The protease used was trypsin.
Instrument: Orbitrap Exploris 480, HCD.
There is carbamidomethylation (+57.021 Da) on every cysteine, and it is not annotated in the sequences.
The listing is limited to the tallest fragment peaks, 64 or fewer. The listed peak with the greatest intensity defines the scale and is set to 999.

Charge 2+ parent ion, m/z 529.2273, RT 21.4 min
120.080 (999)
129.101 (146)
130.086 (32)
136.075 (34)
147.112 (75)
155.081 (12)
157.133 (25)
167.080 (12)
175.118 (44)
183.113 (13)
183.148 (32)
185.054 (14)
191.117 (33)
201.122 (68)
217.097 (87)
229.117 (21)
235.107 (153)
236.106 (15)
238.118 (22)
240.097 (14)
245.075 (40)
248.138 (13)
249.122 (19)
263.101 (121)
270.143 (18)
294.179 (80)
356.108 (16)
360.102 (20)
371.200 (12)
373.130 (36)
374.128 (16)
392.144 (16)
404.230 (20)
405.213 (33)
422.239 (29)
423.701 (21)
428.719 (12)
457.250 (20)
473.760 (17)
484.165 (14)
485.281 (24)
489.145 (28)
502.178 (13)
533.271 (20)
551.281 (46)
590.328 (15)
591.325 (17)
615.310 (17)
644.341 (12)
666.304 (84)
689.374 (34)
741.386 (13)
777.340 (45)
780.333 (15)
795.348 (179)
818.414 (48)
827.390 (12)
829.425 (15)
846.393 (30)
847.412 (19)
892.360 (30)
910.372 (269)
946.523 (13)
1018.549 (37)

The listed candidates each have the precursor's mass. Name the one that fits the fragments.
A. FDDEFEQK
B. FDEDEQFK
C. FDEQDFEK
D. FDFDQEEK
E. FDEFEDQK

Candidate B. How many b and y ions match? 5 for A, 9 for B, 6 for C, 4 for D and 6 for E.

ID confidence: 0.99
Fragment ions:
147.112 → y1
294.179 → y2
422.239 → y3
551.281 → y4
666.304 → y5
795.348 → y6
910.372 → y7
263.101 → b2
392.144 → b3
129.101 → y1-18
130.086 → y1-17
404.230 → y3-18
405.213 → y3-17
533.271 → y4-18
777.340 → y6-18
892.360 → y7-18
374.128 → b3-18
235.107 → a2
245.075 → internal-DE
360.102 → internal-DED
373.130 → internal-DEQ
489.145 → internal-DEDE
502.178 → internal-EDEQ
120.080 → Imm-F